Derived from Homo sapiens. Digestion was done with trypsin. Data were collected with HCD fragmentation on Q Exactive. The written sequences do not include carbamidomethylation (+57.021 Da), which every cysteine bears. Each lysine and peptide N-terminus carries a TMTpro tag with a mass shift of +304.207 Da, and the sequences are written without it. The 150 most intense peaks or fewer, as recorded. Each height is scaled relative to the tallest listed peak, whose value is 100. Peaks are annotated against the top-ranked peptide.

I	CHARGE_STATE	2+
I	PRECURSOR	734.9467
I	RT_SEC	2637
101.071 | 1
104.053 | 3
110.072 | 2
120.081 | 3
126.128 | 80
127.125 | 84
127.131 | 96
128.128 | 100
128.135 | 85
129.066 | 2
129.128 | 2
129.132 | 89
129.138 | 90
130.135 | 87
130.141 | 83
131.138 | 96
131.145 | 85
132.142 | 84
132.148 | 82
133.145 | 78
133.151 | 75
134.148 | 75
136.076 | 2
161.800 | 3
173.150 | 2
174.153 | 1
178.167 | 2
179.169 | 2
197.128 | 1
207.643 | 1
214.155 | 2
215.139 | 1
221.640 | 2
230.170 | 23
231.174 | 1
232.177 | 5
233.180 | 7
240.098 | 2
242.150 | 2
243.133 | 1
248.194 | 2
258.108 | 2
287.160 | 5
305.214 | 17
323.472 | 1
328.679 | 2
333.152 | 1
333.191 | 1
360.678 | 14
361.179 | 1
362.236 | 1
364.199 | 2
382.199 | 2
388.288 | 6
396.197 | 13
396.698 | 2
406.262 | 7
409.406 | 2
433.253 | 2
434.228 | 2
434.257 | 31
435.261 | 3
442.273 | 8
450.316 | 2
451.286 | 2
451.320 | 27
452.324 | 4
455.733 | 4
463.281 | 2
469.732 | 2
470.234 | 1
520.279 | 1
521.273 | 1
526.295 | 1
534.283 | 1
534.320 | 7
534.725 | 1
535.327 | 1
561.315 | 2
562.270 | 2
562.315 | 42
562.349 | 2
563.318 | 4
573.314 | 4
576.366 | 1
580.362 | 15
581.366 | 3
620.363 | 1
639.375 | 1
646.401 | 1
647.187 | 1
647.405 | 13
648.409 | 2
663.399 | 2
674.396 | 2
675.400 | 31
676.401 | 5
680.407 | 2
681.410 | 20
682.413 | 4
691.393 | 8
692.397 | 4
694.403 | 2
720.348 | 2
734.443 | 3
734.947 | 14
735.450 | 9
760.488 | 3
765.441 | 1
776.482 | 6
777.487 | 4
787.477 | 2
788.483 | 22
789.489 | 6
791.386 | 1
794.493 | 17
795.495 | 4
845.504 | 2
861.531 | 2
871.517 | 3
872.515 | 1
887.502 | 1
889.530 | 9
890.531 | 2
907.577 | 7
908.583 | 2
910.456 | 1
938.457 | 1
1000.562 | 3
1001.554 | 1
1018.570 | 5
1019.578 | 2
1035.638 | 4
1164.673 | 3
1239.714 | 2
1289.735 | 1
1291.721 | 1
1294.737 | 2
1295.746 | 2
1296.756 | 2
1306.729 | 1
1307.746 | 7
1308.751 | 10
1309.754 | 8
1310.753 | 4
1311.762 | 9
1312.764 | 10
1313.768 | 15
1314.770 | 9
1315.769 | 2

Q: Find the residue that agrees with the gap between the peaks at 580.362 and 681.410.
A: The residue matching the gap of 101.048 is threonine (T), residue mass 101.048.

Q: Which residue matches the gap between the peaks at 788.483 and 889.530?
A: Spacing 101.047 -> threonine (T), residue mass 101.048.

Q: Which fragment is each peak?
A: 101.071: Q immonium, 126.128: tag reporter, 127.125: tag reporter, 127.131: tag reporter, 128.128: tag reporter, 128.135: tag reporter, 129.128: tag reporter, 129.132: tag reporter, 129.138: tag reporter, 130.135: tag reporter, 130.141: tag reporter, 131.138: tag reporter, 131.145: tag reporter, 132.142: tag reporter, 132.148: tag reporter, 133.145: tag reporter, 133.151: tag reporter, 134.148: tag reporter, 197.128: int. LT-H2O, 214.155: int. QI-CO, 215.139: int. LT, 242.150: int. QI, 305.214: tag ion, 406.262: a1, 434.257: b1, 435.261: b1 isotope, 451.320: y1, 452.324: y1 isotope, 534.320: a2, 535.327: a2 isotope, 562.315: b2, 562.349: y2-H2O, 563.318: b2 isotope, 580.362: y2, 581.366: y2 isotope, 647.405: a3, 648.409: a3 isotope, 663.399: y3-H2O, 675.400: b3, 676.401: b3 isotope, 681.410: y3, 682.413: y3 isotope, 734.947: prec++, 735.450: prec++ isotope, 760.488: a4, 776.482: y4-H2O, 777.487: y4-H2O isotope, 788.483: b4, 789.489: b4 isotope, 794.493: y4, 795.495: y4 isotope, 861.531: a5, 871.517: b5-H2O, 872.515: b5-H2O isotope, 889.530: b5, 890.531: b5 isotope, 907.577: y5, 908.583: y5 isotope, 1000.562: b6-H2O, 1018.570: b6, 1019.578: b6 isotope, 1035.638: y6

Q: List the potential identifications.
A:
#1 EQILTEK, 99%

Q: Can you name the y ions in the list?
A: y1, y2, y3, y4, y5 and y6.